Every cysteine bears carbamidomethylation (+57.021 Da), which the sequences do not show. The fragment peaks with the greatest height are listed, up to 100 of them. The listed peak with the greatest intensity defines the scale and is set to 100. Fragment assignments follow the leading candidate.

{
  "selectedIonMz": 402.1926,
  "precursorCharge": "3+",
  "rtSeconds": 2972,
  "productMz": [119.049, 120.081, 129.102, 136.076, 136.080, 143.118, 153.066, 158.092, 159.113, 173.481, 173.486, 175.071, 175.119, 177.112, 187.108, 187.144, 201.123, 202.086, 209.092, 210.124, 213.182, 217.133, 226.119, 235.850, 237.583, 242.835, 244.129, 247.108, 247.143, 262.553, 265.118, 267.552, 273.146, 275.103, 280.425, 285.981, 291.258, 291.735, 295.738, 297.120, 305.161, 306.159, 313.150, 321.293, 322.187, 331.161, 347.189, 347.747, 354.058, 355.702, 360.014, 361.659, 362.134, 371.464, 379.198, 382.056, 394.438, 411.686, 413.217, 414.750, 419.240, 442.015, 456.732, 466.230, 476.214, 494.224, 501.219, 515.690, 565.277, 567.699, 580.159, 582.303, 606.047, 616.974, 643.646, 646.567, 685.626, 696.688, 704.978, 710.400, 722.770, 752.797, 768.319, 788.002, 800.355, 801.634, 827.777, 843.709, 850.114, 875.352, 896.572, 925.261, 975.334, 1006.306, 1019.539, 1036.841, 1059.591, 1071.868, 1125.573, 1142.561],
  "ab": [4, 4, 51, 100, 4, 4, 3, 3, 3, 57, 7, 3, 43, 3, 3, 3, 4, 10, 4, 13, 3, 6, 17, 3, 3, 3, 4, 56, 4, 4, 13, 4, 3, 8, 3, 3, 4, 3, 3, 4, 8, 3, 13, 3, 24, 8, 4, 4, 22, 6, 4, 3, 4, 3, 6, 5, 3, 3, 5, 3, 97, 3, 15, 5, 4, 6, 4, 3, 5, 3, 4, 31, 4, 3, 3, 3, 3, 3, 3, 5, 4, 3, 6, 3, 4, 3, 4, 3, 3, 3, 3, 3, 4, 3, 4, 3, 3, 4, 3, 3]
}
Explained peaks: 120.08 -> F immonium, 136.08 -> Y immonium, 158.09 -> y1-NH3, 175.12 -> y1, 210.12 -> y3^2, 244.13 -> internal DK, 265.12 -> a2, 275.10 -> b2-H2O, 305.16 -> y2-NH3, 313.15 -> internal SDK-H2O, 322.19 -> y2, 331.16 -> internal SDK, 347.19 -> y5-NH3^2, 355.70 -> y5^2, 362.13 -> b3-H2O, 413.22 -> y6^2, 419.24 -> y3, 456.73 -> y7^2, 494.22 -> internal YSDK, 565.28 -> y4-NH3, 582.30 -> y4, 710.40 -> y5, 768.32 -> b6-H2O
Top candidate: EYSDKYPFR (0.99)
Modified residues: none | Chemical formula: C56H77N13O17 | Calculated mass: 1203.5560 Da | Precursor mass error: -0.1 ppm | Bond coverage: 7 of 8 | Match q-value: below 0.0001 | Organism: Chlamydomonas reinhardtii

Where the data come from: The sample was obtained from Chlamydomonas reinhardtii. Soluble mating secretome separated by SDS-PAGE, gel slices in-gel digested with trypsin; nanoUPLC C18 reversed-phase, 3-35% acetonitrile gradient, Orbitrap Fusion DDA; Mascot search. Sample details: material: soluble secretome of mating gametes; extract: SDS-PAGE gel slice, tryptic digest. Digest: trypsin. The mass spectrometer used was Orbitrap Fusion, with HCD as the fragmentation method.